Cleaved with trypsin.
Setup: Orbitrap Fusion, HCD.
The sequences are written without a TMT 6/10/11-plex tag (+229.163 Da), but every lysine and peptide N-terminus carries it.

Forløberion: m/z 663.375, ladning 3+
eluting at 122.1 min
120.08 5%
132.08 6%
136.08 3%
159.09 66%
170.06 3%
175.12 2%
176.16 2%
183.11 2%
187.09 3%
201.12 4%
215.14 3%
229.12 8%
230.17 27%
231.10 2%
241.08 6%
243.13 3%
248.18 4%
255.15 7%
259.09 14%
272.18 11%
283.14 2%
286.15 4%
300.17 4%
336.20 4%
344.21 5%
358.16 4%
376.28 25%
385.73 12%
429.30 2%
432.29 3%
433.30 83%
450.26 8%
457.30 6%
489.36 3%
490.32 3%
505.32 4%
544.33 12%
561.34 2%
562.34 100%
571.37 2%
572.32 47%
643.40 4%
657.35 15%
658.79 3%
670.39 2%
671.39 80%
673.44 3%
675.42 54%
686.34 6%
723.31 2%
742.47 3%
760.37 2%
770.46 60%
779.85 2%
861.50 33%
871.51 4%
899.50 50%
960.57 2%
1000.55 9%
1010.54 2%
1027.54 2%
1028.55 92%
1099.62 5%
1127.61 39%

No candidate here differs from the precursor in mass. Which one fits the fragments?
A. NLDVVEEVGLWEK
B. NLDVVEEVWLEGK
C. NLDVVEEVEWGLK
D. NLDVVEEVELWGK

It is B, NLDVVEEVWLEGK. Count of matched b and y ions: 12 for A, 14 for B, 12 for C and 12 for D.

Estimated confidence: 99%
Fragment assignments: 376.28 -> y1; 433.30 -> y2; 562.34 -> y3; 675.42 -> y4; 861.50 -> y5; 960.57 -> y6; 344.21 -> b1; 457.30 -> b2; 572.32 -> b3; 671.39 -> b4; 770.46 -> b5; 899.50 -> b6; 1028.55 -> b7; 1127.61 -> b8; 1010.54 -> b7-H2O; 429.30 -> a2; 544.33 -> a3; 643.40 -> a4; 742.47 -> a5; 871.51 -> a6; 1000.55 -> a7; 1099.62 -> a8; 201.12 -> internal LD-CO; 215.14 -> internal LE-CO; 229.12 -> internal LD; 231.10 -> internal EE-CO; 241.08 -> internal EE-H2O; 243.13 -> internal LE; 259.09 -> internal EE; 272.18 -> internal WL-CO; 286.15 -> internal VW; 300.17 -> internal WL; 358.16 -> internal VEE; 159.09 -> immonium W; 230.17 -> tag ion